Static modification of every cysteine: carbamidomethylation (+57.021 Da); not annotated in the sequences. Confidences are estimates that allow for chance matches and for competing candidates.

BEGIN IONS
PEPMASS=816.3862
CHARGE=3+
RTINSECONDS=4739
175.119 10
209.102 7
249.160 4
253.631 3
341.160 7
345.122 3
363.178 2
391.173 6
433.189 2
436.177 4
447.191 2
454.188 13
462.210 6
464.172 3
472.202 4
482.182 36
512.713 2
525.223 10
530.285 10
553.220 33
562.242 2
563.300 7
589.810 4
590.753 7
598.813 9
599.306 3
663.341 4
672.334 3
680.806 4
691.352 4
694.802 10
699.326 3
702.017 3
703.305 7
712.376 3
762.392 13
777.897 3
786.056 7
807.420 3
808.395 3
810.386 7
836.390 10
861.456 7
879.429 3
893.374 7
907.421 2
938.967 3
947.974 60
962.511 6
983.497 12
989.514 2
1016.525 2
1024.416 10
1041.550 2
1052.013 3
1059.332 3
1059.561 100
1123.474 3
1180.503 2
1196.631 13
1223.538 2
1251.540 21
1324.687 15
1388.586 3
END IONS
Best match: (+26)-CGTHAPGWMVGAHPTVAQGMVTR
Posterior probability: 0.75
Fragment ions:
175.119,y1
563.300,y5
691.352,y6
762.392,y7
861.456,y8
962.511,y9
1059.561,y10
530.285,y10++
1196.631,y11
598.813,y11++
1324.687,y13
712.376,y14++
777.897,y15++
947.974,y18++
983.497,y19++
1052.013,y20++
345.122,b3
482.182,b4
553.220,b5
893.374,b8
447.191,b8++
1024.416,b9
512.713,b9++
1123.474,b10
562.242,b10++
1180.503,b11
590.753,b11++
1251.540,b12
1388.586,b13
694.802,b13++
1041.550,y10-H2O
589.810,y11-H2O++
938.967,y18-H2O++
464.172,b4-H2O
454.188,a4
525.223,a5
1223.538,a12
810.386,parent-H2O+++
209.102,int. HA
341.160,int. PGW
363.178,int. HAPG
472.202,int. PGWM

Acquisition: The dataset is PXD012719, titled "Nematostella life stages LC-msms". The sample was taken from Nematostella vectensis. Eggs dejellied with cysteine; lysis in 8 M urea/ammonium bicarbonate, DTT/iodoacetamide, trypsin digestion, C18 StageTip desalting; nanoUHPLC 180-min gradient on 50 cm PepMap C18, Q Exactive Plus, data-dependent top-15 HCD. The peptides result from digestion with trypsin. Peptide fragmentation: HCD.